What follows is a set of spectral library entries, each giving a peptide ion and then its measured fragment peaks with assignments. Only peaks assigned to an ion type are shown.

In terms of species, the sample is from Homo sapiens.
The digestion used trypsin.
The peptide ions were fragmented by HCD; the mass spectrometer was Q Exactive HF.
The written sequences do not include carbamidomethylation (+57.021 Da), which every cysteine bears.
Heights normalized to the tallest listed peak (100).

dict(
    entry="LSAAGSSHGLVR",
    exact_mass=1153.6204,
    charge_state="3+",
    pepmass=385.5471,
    ms2=[(110.072, 18, "imm(H)"), (115.087, 27, "AA-CO internal"), (129.066, 9, "AG internal"), (131.082, 51, "SA-CO internal"), (143.082, 22, "AA internal"), (145.061, 5, "GS internal"), (159.077, 54, "SA internal"), (173.129, 60, "a2"), (175.119, 83, "y1"), (183.113, 23, "b2-H2O"), (200.104, 8, "AAG internal"), (201.123, 24, "b2"), (212.102, 6, "SAA-H2O internal"), (225.098, 8, "SH internal"), (230.113, 7, "SAA internal"), (254.147, 9, "b3-H2O"), (274.188, 7, "y2"), (287.134, 9, "SAAG internal"), (291.179, 40, "y5++"), (334.695, 22, "y6++"), (378.213, 15, "y7++"), (397.720, 12, "y8-H2O++"), (406.723, 68, "y8++"), (433.238, 10, "y9-H2O++"), (442.241, 100, "y9++"), (444.292, 75, "y4"), (468.756, 5, "y10-H2O++"), (477.761, 35, "y10++"), (512.273, 8, "y11-H2O++"), (521.276, 23, "y11++"), (581.351, 35, "y5"), (668.383, 36, "y6"), (755.421, 19, "y7"), (795.420, 5, "y8-NH3"), (812.436, 56, "y8"), (883.477, 31, "y9")]
)
Match probability: 99%

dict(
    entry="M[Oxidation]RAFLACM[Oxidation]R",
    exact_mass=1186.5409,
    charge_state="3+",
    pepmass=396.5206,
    ms2=[(120.081, 42, "imm(F)"), (133.043, 8, "imm(C(cam))"), (175.120, 22, "y1"), (241.598, 10, "y3++"), (258.156, 13, "y2-CH4SO"), (277.114, 9, "y4++"), (322.154, 10, "y2"), (375.180, 20, "b3"), (418.186, 65, "y3-CH4SO"), (458.250, 38, "b4-CH4SO"), (482.186, 42, "y3"), (489.224, 90, "y4-CH4SO"), (494.252, 27, "a4"), (522.250, 100, "b4"), (553.222, 47, "y4"), (571.337, 9, "b5-CH4SO"), (602.306, 9, "y5-CH4SO"), (607.337, 13, "a5"), (635.331, 33, "b5")]
)
Match probability: 99%

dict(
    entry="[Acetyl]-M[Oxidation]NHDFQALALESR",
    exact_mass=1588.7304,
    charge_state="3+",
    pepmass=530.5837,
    ms2=[(101.071, 12, "imm(Q)"), (120.081, 12, "imm(F)"), (157.134, 25, "AL-CO internal"), (175.120, 18, "y1"), (185.129, 14, "AL internal"), (190.053, 26, "b1"), (262.152, 44, "y2"), (391.194, 28, "y3"), (416.159, 11, "b6++"), (451.678, 11, "b7++"), (504.276, 60, "y4"), (556.184, 16, "b4"), (575.315, 100, "y5"), (688.395, 30, "y6"), (703.247, 26, "b5"), (759.442, 19, "y7"), (767.309, 8, "b6-CH4SO"), (831.307, 38, "b6"), (902.348, 45, "b7")]
)
Match probability: 99%